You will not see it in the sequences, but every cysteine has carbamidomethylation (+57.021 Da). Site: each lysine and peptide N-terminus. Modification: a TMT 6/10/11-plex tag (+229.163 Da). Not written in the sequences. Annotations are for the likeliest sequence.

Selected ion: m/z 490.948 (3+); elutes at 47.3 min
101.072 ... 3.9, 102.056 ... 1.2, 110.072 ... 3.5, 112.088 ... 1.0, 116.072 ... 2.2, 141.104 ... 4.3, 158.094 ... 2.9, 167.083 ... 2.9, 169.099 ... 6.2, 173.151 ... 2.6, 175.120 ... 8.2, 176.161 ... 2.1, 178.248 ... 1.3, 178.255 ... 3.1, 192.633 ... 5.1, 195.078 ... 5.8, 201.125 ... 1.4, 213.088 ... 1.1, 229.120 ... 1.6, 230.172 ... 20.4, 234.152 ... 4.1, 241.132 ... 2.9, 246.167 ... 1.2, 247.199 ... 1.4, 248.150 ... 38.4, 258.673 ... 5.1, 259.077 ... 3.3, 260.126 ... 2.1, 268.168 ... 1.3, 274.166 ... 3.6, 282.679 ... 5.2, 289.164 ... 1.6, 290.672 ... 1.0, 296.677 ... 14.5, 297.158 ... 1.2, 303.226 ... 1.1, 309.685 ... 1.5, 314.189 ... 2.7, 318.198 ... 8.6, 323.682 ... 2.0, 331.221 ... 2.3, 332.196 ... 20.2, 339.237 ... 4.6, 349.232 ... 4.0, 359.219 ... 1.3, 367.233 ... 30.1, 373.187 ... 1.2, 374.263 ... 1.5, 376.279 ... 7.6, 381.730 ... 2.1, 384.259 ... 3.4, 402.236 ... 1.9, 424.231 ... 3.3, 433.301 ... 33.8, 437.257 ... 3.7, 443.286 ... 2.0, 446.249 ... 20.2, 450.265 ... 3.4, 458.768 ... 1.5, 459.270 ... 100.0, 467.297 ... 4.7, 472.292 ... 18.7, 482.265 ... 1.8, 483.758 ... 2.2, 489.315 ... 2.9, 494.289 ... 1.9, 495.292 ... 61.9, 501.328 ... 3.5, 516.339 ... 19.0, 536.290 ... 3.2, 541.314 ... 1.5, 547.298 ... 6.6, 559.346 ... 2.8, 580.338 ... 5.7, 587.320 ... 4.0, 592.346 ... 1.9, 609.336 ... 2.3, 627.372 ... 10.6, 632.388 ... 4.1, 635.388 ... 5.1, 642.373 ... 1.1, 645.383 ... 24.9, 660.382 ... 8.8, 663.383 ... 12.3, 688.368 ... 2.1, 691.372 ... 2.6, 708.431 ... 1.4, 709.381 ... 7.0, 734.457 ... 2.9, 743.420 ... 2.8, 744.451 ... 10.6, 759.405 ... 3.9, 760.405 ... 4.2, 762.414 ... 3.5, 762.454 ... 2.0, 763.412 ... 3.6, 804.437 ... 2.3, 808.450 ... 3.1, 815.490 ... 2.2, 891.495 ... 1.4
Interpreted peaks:
immonium Q	101.072
immonium E	102.056
immonium H	110.072
int PA-CO	141.104
int PA	169.099
int VE-CO	201.125
int VE	229.120
tag ion	230.172
b_2++	248.150
y_3-CH4SO++	258.673
int PAV	268.168
y_3++	290.672
b_3++	296.677
int QPA	297.158
b_4-NH3++	323.682
b_4++	332.196
a_1	339.237
b_1	367.233
y_1	376.279
b_5++	381.730
y_2	433.301
b_6++	446.249
a_2	467.297
b_2	495.292
y_3-CH4SO	516.339
y_3	580.338
b_3	592.346
a_4	635.388
y_4-CH4SO	645.383
b_4	663.383
y_4-H2O	691.372
y_4	709.381
a_5	734.457
y_5-CH4SO	744.451
b_5	762.454
y_5	808.450
y_6-CH4SO	815.490
b_6	891.495
Putative peptide: HQPAVEM[Oxidation]GK 99%
Formula: C58[13C]8H109N15[15N]2O18S | Calculated monoisotopic mass: 1469.8066 Da | Bond coverage: 8 of 8 | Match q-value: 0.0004 | Species: Desulfitobacterium hafniense | Observed mass: 1469.822 Da | Order taken from the database: none

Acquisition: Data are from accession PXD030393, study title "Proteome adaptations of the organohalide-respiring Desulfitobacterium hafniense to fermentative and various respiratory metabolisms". Sample species: Desulfitobacterium hafniense DCB-2. Sample conditions: strain: DCB-2; material: cells; extract: OFF-Gel peptide fraction; fraction: 09. The digest was prepared with trypsin. Which instrument and fragmentation? Orbitrap Fusion Lumos and HCD.